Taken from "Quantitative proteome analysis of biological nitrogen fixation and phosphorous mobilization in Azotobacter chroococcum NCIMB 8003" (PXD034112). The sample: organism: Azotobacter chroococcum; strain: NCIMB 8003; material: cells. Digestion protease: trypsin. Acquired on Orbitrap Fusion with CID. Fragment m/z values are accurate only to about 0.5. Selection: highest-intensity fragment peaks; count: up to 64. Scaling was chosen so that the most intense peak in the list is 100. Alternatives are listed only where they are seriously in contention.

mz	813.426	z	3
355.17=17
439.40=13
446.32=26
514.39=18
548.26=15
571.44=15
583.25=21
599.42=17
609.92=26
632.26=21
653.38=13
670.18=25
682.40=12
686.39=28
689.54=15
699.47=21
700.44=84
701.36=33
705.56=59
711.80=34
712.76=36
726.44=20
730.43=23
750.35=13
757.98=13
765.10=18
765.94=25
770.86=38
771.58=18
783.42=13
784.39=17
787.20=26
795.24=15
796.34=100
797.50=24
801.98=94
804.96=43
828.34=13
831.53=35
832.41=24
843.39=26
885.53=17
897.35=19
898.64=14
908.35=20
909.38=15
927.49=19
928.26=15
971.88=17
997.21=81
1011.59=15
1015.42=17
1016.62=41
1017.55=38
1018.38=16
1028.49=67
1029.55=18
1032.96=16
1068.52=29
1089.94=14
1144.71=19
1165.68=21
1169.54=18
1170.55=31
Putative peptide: SRVC(+57.02)QVTGKGPVTGNNISHANNK
Certainty: 0.99
Competing matches: none found
PTMs: carbamidomethylation on C4; Chemical formula: C99H168N36O34S; Explained intensity: 31%; Backbone bonds with an ion: 12 of 22; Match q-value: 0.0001; Observed mass: 2437.256 Da; Residues the ladder does not order: S1-V6, G8-K9, G10-P11, A20-K23
Marked peaks:
355.17=17 "unknown"
439.40=13 "unknown"
446.32=26 "y4"
514.39=18 "unknown"
548.26=15 "unknown"
571.44=15 "unknown"
583.25=21 "y5"
599.42=17 "unknown"
609.92=26 "unknown"
632.26=21 "unknown"
653.38=13 "y6-NH3"
670.18=25 "y6"
682.40=12 "unknown"
686.39=28 "unknown"
689.54=15 "unknown"
699.47=21 "unknown"
700.44=84 "unknown"
701.36=33 "unknown"
705.56=59 "b14-H2O 2+"
711.80=34 "y14 2+"
712.76=36 "unknown"
726.44=20 "unknown"
730.43=23 "b6"
750.35=13 "unknown"
757.98=13 "unknown"
765.10=18 "unknown"
765.94=25 "unknown"
770.86=38 "unknown"
771.58=18 "b15 2+"
783.42=13 "y7"
784.39=17 "unknown"
787.20=26 "unknown"
795.24=15 "unknown"
796.34=100 "unknown"
797.50=24 "unknown"
801.98=94 "unknown"
804.96=43 "unknown"
828.34=13 "b16 2+"
831.53=35 "b7"
832.41=24 "b7 isotope"
843.39=26 "unknown"
885.53=17 "unknown"
897.35=19 "y8"
898.64=14 "unknown"
908.35=20 "unknown"
909.38=15 "unknown"
927.49=19 "unknown"
928.26=15 "unknown"
971.88=17 "unknown"
997.21=81 "b19 2+"
1011.59=15 "y9"
1015.42=17 "unknown"
1016.62=41 "b9"
1017.55=38 "unknown"
1018.38=16 "unknown"
1028.49=67 "unknown"
1029.55=18 "unknown"
1032.96=16 "unknown"
1068.52=29 "y10"
1089.94=14 "unknown"
1144.71=19 "unknown"
1165.68=21 "unknown"
1169.54=18 "y11"
1170.55=31 "b11"